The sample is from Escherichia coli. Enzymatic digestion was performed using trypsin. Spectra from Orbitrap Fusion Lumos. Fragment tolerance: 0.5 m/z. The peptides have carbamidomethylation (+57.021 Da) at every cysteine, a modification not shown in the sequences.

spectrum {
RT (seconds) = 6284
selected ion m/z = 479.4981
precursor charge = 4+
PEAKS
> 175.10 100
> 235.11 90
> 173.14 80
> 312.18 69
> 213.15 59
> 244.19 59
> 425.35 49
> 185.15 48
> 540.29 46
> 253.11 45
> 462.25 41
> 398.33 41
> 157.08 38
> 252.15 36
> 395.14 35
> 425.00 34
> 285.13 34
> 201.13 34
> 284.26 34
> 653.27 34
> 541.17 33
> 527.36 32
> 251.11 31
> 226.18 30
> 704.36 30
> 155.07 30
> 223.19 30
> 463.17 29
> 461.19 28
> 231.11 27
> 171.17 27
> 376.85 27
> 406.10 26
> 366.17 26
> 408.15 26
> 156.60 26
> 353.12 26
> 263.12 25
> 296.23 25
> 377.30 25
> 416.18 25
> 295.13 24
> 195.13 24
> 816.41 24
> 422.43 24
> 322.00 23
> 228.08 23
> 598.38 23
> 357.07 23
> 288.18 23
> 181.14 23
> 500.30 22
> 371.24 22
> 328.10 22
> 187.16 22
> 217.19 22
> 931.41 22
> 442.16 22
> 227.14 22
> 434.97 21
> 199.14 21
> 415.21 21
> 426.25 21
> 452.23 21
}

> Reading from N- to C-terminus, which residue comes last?
Arginine (R).

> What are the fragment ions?
156.60: y2++
175.10: y1+
231.11: a2+
295.13: y2-NH3+
312.18: y2+
328.10: b3-H2O+
357.07: y8+++
406.10: y9+++
425.35: y3+
540.29: y4+
653.27: y5+
816.41: y6+
931.41: y7+

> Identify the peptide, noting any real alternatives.
EESIKLFHDYLDLHR - 99%

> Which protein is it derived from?
Glycerol-3-phosphate acyltransferase (plsB, P58130), residues 99 to 113.

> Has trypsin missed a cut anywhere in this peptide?
Uncut after K5; total 1.

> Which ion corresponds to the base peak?
The annotation at m/z 175.10 is y1+, which stands for the last residue (R), charge 1+.